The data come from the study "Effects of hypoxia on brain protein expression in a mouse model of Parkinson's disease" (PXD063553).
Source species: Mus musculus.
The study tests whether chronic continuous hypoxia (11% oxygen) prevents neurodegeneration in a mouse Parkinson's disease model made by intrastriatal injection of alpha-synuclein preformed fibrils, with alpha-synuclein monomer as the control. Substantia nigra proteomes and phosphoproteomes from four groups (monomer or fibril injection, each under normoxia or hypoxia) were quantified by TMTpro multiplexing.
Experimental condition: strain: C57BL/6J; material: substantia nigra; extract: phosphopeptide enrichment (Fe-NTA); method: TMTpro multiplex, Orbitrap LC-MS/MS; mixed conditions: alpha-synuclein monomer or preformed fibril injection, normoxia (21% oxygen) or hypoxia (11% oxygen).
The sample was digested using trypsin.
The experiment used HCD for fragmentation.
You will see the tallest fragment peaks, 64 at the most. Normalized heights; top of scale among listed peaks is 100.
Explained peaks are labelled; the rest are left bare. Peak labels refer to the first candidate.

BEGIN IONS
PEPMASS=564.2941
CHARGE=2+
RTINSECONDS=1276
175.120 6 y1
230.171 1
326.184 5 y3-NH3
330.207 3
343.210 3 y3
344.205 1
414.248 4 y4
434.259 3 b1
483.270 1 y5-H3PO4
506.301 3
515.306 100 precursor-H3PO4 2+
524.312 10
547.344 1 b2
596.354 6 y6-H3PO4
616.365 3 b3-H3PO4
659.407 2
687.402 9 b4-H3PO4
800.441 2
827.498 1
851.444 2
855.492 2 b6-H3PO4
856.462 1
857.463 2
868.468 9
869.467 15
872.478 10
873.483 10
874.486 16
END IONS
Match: (tmtpro)-ELS(ph)APAR (confidence 99%)
Molecular formula: C39[13C]7H80N11[15N]2O17P
Calculated mass: 1126.5708 Da
Backbone bonds with an ion: 5 of 6
Source protein: Iron-sulfur cluster assembly enzyme ISCU (Iscu, Q9D7P6)
Residues: 28-34
Precursor neutral mass: 1126.574 Da
Residues the ladder does not order: P5-A6